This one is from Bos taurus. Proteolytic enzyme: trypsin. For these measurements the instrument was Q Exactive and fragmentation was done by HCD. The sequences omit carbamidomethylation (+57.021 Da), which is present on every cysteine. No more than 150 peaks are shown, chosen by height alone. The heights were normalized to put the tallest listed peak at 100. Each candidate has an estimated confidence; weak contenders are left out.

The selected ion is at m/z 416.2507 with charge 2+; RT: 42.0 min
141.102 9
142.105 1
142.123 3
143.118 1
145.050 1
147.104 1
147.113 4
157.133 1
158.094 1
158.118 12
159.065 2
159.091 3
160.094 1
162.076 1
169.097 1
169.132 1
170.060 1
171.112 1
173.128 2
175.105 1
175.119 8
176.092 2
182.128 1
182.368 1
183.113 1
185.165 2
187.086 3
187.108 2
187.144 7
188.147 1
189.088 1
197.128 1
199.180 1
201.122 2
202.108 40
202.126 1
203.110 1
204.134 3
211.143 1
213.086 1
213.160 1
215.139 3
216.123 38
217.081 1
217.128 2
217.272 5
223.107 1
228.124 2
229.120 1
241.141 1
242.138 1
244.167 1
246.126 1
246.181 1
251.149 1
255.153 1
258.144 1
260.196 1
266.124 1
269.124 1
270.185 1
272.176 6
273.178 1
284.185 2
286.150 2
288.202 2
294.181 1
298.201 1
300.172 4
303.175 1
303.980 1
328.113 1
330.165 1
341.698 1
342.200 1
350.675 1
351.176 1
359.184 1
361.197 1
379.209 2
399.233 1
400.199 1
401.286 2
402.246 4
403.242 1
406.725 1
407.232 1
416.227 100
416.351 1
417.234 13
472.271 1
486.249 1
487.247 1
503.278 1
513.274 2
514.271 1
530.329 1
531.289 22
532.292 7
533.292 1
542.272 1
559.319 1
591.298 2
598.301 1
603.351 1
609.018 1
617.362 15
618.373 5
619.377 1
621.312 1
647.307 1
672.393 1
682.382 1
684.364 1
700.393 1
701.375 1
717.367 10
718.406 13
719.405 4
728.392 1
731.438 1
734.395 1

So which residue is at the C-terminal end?
R = arginine.

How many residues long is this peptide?
7 amino acid residues.

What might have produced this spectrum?
ITSELLR
Probability: 99%
Other contenders: none

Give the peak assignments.
158.09 y1-NH3, 175.12 y1, 187.14 a2, 188.15 a2 isotope, 197.13 b2-H2O, 215.14 b2, 288.20 y2, 401.29 y3, 530.33 y4, 617.36 y5, 700.39 y6-H2O, 701.38 y6-NH3, 718.41 y6, 719.41 y6 isotope

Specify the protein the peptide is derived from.
Xaa-Pro aminopeptidase 1 (XPNPEP1, Q1JPJ2), residues 5 to 11.

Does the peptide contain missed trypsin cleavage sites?
The peptide contains none.

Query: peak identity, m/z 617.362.
It is y5 at m/z 617.362: the last 5 residues (SELLR), charge 1+.

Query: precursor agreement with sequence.
The calculated value is m/z 416.2504, and the resulting error is +0.8 ppm.